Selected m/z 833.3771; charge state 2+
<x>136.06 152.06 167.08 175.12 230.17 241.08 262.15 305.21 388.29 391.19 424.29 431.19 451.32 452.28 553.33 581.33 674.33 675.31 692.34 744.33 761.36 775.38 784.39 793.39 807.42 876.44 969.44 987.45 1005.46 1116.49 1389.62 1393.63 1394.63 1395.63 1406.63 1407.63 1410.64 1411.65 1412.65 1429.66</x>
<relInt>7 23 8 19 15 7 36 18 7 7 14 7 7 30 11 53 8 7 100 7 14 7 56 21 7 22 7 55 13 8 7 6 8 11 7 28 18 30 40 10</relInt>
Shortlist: {"(tmtpro)-FEPES(ph)PGFESR": "confident, 99%"}
Modifications: a TMTpro tag on the N-terminus and phosphorylation on S5 | Mass error: -0.7 ppm | Bond coverage: 7 of 10 | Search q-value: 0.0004 | Neutral mass: 1664.740 Da | Order taken from the database: P3-E4, P6-F8
Fragment matches: y1 (175.12) | y2 (262.15) | cleaved tag (305.21) | y3 (391.19) | a1 (424.29) | PGFE internal (431.19) | b1 (452.28) | a2 (553.33) | b2 (581.33) | y6-H2O (674.33) | y6-NH3 (675.31) | y6 (692.34) | y7-H3PO4 (761.36) | precursor-H3PO4++ (784.39) | b4 (807.42) | b5-H3PO4 (876.44) | y9-H3PO4 (987.45) | y10-H3PO4 (1116.49)

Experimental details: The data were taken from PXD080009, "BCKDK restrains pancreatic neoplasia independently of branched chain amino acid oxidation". Sample from Mus musculus. Recorded for this sample: material: pancreas tissue; extract: phosphopeptide enrichment (Fe-NTA). The proteins were cleaved with trypsin. MS instrument: Orbitrap Fusion Lumos | fragmentation: HCD.